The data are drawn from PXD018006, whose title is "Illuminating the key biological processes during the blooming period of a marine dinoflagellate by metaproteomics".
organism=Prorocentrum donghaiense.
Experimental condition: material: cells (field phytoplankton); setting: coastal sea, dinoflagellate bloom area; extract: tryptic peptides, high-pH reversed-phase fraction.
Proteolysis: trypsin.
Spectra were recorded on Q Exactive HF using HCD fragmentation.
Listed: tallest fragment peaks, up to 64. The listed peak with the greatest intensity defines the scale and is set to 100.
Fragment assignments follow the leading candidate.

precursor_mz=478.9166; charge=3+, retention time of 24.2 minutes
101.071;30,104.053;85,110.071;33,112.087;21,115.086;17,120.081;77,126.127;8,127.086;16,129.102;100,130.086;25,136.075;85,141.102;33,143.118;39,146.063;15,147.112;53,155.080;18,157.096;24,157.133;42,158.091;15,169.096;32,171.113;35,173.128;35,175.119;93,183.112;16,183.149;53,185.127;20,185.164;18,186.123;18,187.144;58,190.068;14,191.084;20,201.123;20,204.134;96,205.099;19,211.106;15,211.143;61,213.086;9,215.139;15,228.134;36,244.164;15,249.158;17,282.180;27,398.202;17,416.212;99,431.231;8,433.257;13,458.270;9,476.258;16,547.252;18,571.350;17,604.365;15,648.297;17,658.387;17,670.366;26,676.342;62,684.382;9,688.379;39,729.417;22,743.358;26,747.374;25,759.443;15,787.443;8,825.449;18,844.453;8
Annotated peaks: {"imm(M)": 104.053, "imm(R-NH3)": 112.087, "y1-H2O": 129.102, "y1-NH3": 130.086, "imm(Y)": 136.075, "y1": 147.112, "y2-H2O": 186.123, "y2": 204.134, "a2": 249.158, "y4-H2O": 398.202, "y4": 416.212, "b3": 433.257, "y5": 547.252, "y6": 648.297, "b6-H2O": 670.366, "b6": 688.379, "y7": 747.374, "a7": 759.443, "b7": 787.443}
Plausible peptides:
1. IYRPGTVTMPDGK: confident
Mass error: -4.0 ppm; Intensity explained: 39%; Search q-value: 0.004; Protein: Cytochrome-b5 reductase (PCOR1329_LOCUS68034, A0ABN9WN12); Neutral mass: 1433.728 Da